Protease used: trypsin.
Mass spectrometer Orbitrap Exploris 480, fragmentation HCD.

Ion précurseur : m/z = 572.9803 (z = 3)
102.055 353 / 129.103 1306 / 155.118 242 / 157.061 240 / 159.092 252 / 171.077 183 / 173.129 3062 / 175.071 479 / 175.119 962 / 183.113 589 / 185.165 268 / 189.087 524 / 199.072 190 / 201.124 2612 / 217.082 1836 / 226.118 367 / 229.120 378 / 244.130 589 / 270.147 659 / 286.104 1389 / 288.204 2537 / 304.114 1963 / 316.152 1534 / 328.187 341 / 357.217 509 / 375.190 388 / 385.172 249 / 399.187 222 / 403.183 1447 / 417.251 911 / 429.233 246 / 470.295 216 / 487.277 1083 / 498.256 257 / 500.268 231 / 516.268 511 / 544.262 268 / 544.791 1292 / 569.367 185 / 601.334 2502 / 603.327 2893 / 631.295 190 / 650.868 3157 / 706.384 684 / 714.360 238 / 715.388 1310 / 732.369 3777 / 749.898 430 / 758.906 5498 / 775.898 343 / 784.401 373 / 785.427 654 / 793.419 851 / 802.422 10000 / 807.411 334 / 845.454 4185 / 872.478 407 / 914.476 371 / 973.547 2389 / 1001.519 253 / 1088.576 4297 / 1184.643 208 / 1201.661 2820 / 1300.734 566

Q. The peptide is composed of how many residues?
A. The peptide is 14 residues long.

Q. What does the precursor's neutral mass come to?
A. From (m/z − 1.00728) × 3 we get 1715.919 Da.

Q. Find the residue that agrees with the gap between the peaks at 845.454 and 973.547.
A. Between the peaks lies a gap of 128.093, matching lysine (K), for which the residue mass is 128.095.

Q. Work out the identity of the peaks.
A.
802.422	y13^2+
758.906	y12^2+
1088.576	y8
845.454	y6
732.369	y5
650.868	y10^2+
173.129	a2
603.327	y4
1201.661	y9
201.124	b2
288.204	y2
601.334	y9^2+
973.547	y7
304.114	internal SSE
217.082	internal SE
316.152	internal SEV
403.183	internal SSEV
286.104	internal SSE-H2O
715.388	y11^2+
544.791	y8^2+
487.277	y7^2+
175.119	y1
417.251	y3
793.419	y13-H2O^2+
706.384	y11-H2O^2+
270.147	b3-H2O
244.130	internal DK
183.113	b2-H2O
1300.734	y10
189.087	internal SE-CO
516.268	b5
357.217	internal LDK
175.071	internal SS
749.898	y12-H2O^2+
872.478	b8
229.120	internal EV
102.055	immonium E
328.187	internal VLD
498.256	b5-H2O
159.092	immonium W
429.233	internal SEVL
157.061	internal SS-H2O
714.360	y5-H2O
399.187	b4-H2O
470.295	internal LDKL
1184.643	y9-NH3
199.072	internal SE-H2O

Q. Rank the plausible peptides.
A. ISSEVLDKLEWEIR
Estimated probability: 0.99

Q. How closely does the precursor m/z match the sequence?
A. The m/z calculates to 572.9771, so the error is +5.6 ppm.

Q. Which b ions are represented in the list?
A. b2, b5 and b8.

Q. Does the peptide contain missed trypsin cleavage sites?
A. The missed-cleavage count is 1, with no cut after K8.

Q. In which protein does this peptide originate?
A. Flagella accessory protein E (flaE, Q6LWN8, Methanococcus maripaludis), residues 110 to 123.